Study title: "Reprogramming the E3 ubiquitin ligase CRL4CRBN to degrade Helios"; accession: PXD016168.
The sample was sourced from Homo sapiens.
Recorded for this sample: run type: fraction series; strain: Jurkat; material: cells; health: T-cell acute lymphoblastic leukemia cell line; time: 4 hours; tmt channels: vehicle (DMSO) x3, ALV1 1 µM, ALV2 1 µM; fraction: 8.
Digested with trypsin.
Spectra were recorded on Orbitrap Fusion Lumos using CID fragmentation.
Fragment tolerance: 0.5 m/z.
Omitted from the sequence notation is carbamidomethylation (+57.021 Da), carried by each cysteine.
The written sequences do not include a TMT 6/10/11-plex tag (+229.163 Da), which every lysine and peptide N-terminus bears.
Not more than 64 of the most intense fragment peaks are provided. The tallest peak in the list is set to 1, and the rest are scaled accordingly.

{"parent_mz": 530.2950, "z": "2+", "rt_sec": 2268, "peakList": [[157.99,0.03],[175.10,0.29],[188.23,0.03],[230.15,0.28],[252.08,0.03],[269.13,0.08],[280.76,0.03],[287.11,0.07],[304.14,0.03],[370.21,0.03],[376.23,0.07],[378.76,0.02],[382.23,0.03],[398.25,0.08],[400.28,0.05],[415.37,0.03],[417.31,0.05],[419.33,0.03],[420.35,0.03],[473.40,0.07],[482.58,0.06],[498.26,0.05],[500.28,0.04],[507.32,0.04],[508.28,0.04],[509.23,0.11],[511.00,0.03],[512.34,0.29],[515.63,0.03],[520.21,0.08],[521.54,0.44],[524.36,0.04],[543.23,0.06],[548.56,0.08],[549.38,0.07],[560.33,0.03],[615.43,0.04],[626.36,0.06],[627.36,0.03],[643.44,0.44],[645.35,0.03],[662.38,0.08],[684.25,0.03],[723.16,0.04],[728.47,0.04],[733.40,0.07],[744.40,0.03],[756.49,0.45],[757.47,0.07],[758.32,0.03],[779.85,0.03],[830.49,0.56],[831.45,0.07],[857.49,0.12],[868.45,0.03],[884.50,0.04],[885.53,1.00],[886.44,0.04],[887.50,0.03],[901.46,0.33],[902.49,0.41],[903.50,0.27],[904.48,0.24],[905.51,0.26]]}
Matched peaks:
y(1)	175.10
y(2)	304.14
y(3)	417.31
y(5)	662.38
y(6)	733.40
b(2)	398.25
b(3)	512.34
b(4)	643.44
b(5)	756.49
b(6)	885.53
y(3)-NH3	400.28
y(5)-NH3	645.35
b(4)-NH3	626.36
b(6)-NH3	868.45
a(4)	615.43
a(5)	728.47
a(6)	857.49
p-H2O^2+	521.54
b(4)-NH3 isotope	627.36
b(5) isotope	757.47
b(6) isotope	886.44
Interpretation: PANMLER, confident, 99%
Formula: C42[13C]4H79N12[15N]O13S
Calculated monoisotopic mass: 1058.5746 Da
Share of listed intensity explained: 48%
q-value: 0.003
Taxon: Homo sapiens
Residues the ladder does not order: none